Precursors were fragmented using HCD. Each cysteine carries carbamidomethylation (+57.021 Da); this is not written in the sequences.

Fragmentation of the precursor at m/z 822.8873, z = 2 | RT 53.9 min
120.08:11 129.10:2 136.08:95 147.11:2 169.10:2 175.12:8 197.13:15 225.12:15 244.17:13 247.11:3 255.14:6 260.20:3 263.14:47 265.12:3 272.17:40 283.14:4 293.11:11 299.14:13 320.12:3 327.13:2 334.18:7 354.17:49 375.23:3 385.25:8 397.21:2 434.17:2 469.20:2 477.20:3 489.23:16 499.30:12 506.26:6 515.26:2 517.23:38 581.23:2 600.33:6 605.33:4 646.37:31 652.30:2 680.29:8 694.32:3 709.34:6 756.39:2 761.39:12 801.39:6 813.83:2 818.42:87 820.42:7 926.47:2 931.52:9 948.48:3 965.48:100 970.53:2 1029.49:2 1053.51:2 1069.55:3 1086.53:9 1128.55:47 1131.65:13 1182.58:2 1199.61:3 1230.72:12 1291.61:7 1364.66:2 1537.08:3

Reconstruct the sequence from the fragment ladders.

With a charge of 2+, the precursor at m/z 822.8873 amounts to 1643.760 Da as a neutral molecule.

Beginning at water plus a proton (19.018), read the y ions from the C-terminus:
y1 175.12: +156.10 = R
y2 272.17: +97.05 = P
y3 385.25: +113.08 = L/I
y4 499.30: +114.05 = N
y5 646.37: +147.07 = F
y6 761.39: +115.02 = D
y7 818.42: +57.03 = G
y8 965.48: +147.06 = F
y9 1128.55: +163.07 = Y
y10 1291.61: +163.06 = Y
From the final y ion to the whole peptide (MH+): 353.16 = unidentified residues

b-ion series, N-terminus onward, starting at 1.007 (a proton):
b(n) 225.12: +224.11 = unidentified residues
b(n) 354.17: +129.05 = E
b(n) 517.23: +163.06 = Y
b(n) 680.29: +163.06 = Y

What the steps support is [224.11 Da]EYYFGDFNLPR; they leave the rest open. Read L as L or I.

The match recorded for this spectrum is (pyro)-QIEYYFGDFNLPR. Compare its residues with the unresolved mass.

Gap 224.11 -> (pyro)-QI (224.116)
Whole peptide: calculated 1643.762 Da, measured 1643.760.

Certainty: near certain
Identified fragments: y1 (175.12), y2 (272.17), y3 (385.25), y4 (499.30), y5 (646.37), y6 (761.39), y7 (818.42), y8 (965.48), y9 (1128.55), y10 (1291.61), b2 (225.12), b3 (354.17), b4 (517.23), b5 (680.29), y2-NH3 (255.14), y7-NH3 (801.39), a2 (197.13), a4 (489.23), a5 (652.30), int EY-CO (265.12), int EY (293.11), int YY-CO (299.14), int FGD (320.12), int YY (327.13), int GDFN (434.17), Imm-F (120.08), Imm-Y (136.08)